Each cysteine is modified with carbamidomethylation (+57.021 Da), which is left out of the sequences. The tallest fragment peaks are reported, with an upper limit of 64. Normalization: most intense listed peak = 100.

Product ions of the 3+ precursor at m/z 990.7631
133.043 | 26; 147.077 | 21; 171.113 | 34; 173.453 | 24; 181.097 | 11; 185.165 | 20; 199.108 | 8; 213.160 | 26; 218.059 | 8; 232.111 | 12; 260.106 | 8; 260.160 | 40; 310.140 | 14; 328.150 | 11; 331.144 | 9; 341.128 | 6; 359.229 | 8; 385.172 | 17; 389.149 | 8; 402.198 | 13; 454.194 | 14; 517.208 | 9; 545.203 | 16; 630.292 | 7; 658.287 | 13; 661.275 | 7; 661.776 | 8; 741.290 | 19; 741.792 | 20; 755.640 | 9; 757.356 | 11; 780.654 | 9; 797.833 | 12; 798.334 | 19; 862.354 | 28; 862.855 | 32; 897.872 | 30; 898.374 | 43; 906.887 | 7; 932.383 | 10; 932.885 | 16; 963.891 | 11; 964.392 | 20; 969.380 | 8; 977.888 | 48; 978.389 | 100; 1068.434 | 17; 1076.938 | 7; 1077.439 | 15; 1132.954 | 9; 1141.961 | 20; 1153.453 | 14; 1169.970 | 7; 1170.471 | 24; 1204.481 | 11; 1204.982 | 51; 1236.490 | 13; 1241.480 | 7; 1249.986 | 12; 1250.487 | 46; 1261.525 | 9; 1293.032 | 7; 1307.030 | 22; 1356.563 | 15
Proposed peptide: CVECVGHHSSPACIEACPTEGCIVLGA
Confidence: almost certain, 99%
Next best: nothing close
PTMs: only the fixed ones
Bonds covered: 15 of 26
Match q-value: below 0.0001
Protein: Ferredoxin (SMUL_0908, A0AA86DYZ5)
Protein positions: 44-70
Protein's organism: Sulfurospirillum multivorans
Measured neutral mass: 2969.267 Da
Residues whose order the peaks leave open: C1-V2, C4-S10, P11-A12, P18-T19, E20-G21, G26-A27
What each peak is: 147.077: y2, 260.160: y3, 359.229: y4, 260.106: b2, 389.149: b3, 1153.453: b10, 661.275: b12^2, 741.290: b13^2, 797.833: b14^2, 862.354: b15^2, 897.872: b16^2, 977.888: b17^2, 1076.938: b19^2, 1169.970: b21^2, 1249.986: b22^2, 133.043: a1, 232.111: a2, 310.140: internal PTE-H2O, 328.150: internal PTE, 331.144: internal GCI, 385.172: internal PTEG, 545.203: internal PTEGC, 658.287: internal PTEGCI, 661.776: b12^2 isotope, 741.792: b13^2 isotope, 798.334: b14^2 isotope, 862.855: b15^2 isotope, 898.374: b16^2 isotope, 978.389: b17^2 isotope, 1077.439: b19^2 isotope

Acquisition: The study covers Sulfurospirillum multivorans and Sulfurospirillum cavolei NBRC 109482. Experimental condition: material: cells; extract: crude extract, short SDS gel cleanup. Cleaved with trypsin. Note that the data were acquired on Orbitrap Fusion with HCD fragmentation.